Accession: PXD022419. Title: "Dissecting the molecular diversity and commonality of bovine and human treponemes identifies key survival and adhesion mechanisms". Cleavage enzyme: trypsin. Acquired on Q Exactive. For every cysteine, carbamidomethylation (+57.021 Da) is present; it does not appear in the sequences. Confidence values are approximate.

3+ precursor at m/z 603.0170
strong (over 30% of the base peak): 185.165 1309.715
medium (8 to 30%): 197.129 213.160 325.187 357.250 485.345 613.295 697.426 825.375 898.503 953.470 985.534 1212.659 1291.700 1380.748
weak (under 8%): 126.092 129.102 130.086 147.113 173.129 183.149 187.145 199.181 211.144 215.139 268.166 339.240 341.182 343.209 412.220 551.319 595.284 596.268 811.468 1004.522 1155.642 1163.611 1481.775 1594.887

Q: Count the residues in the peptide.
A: 17 amino acid residues.

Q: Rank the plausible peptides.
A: VIITAPGK[+42.0106]SSNPDKPIK - highly likely

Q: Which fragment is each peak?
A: 126.09 (immonium K(ac)-NH3), 129.10 (y1-H2O), 130.09 (y1-NH3), 147.11 (y1), 183.15 (internal PI-CO), 185.17 (a2), 187.15 (internal IT-CO), 197.13 (internal IT-H2O), 211.14 (internal PI), 213.16 (b2), 215.14 (internal IT), 325.19 (internal PGK[+42.0106]), 339.24 (y3-H2O), 341.18 (internal PDK), 357.25 (y3), 412.22 (internal PGK[+42.0106]S), 485.35 (y4), 551.32 (internal PDKPI), 613.30 (internal PGK[+42.0106]SSN), 697.43 (y6), 811.47 (y7), 898.50 (y8), 985.53 (y9), 1155.64 (y10), 1212.66 (y11), 1291.70 (y12-H2O), 1309.72 (y12), 1380.75 (y13), 1594.89 (y15)

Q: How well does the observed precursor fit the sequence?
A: The deviation from the calculated m/z of 603.0156 is +2.3 ppm.

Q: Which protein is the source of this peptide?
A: Glyceraldehyde-3-phosphate dehydrogenase (gapA, A0A0B7GZA6, Treponema phagedenis), residues 123 to 139 (not unique: other genes encoding it, 1).